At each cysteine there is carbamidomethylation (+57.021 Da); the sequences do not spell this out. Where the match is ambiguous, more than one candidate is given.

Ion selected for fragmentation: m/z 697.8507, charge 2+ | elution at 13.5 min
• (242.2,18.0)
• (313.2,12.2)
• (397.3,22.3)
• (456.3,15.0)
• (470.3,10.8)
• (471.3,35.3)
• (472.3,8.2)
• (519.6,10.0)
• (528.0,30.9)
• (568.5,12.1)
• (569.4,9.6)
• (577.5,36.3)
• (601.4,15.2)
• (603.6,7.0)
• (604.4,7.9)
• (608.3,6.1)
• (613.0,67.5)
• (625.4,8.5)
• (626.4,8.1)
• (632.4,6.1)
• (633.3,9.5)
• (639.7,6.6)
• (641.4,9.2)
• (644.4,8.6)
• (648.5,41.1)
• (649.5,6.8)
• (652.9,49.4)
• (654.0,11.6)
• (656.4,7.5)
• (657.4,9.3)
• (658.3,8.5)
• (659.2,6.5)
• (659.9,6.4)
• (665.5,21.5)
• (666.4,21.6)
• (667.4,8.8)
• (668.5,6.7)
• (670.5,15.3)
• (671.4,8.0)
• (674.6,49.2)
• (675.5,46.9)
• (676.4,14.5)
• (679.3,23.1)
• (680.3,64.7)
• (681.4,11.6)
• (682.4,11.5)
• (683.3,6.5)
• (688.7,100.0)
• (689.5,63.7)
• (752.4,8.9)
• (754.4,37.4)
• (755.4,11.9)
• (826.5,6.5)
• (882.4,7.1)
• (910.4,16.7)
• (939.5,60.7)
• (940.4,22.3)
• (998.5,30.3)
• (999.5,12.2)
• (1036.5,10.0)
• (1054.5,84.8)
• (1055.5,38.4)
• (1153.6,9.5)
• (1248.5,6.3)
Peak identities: 397.3 y3 +YSK; 754.4 y7; 882.4 y8 +K; 939.5 y9 +G; 470.3 y9^2+; 1054.5 y10 +N[Deamidated]; 528.0 y10^2+; 1153.6 y11 +V; 577.5 y11^2+; 613.0 y12^2+ +A; 648.5 y13^2+ +A; 242.2 b3 +VAA; 456.3 b5 +VN[Deamidated]; 641.4 b7 +GK; 826.5 b9 +GQ; 998.5 b11 +GD; 1248.5 b13 +YS; 679.3 y6-H2O; 1036.5 y10-H2O; 568.5 y11-H2O^2+; 313.2 a4; 688.7 precursor-H2O^2+; 755.4 y7 iso1; 940.4 y9 iso1; 999.5 b11 iso1; 1055.5 y10 iso1
Proposed peptide: VAAVN[Deamidated]GKGQGDYSK - 99%
Matched intensity: 54%; Neutral mass: 1393.687 Da; Stretches of unproven order: G8-Q9, G10-D11, Y12-S13

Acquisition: Setup: Orbitrap Fusion ETD, CID. Fragment tolerance: 0.5 m/z. The peptides are synthetic standards.